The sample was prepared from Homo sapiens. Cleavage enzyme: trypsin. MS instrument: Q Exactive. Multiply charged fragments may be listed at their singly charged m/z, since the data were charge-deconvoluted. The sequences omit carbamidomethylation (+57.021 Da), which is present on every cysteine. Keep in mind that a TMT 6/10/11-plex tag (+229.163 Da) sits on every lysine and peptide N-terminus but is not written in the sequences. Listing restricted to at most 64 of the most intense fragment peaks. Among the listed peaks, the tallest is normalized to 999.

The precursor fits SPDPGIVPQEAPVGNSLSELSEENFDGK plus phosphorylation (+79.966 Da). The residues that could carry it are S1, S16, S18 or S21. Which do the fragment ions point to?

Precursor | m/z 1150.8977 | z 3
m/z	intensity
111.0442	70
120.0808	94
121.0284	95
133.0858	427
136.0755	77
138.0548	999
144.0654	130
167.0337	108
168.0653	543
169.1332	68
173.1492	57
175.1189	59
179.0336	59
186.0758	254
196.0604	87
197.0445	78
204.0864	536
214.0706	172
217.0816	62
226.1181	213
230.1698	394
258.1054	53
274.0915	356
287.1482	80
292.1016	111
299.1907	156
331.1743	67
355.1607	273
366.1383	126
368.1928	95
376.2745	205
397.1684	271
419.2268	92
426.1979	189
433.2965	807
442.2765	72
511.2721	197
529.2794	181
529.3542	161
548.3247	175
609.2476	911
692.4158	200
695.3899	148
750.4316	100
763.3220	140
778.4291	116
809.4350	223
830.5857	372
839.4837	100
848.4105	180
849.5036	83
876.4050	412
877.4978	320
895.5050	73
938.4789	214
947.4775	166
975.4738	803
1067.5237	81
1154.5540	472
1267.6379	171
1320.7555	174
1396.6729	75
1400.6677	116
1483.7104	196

The site that agrees with b3 at 609.2476, b6 at 876.4050 and b7 at 975.4738 is S1 and not S16. S1 accounts for b3 at 609.2476, b6 at 876.4050 and b7 at 975.4738, which S18 cannot do. b6 at 876.4050, b7 at 975.4738 and y8 at 1154.5540: consistent with S1, not with S21. The site turns out to be S1: S[+79.9663]PDPGIVPQEAPVGNSLSELSEENFDGK.

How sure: confident, 99%
Peak assignments:
376.2745,y1
433.2965,y2
548.3247,y3
695.3899,y4
809.4350,y5
938.4789,y6
1067.5237,y7
1154.5540,y8
1267.6379,y9
1396.6729,y10
1483.7104,y11
397.1684,b1
609.2476,b3
763.3220,b5
876.4050,b6
975.4738,b7
1400.6677,b11
511.2721,b3-H3PO4
778.4291,b6-H3PO4
877.4978,b7-H3PO4
848.4105,a6
947.4775,a7
217.0816,internal-SE
226.1181,internal-PQ
355.1607,internal-PQE
368.1928,internal-PVGN
426.1979,internal-PQEA
120.0808,imm(F)
230.1698,whole tag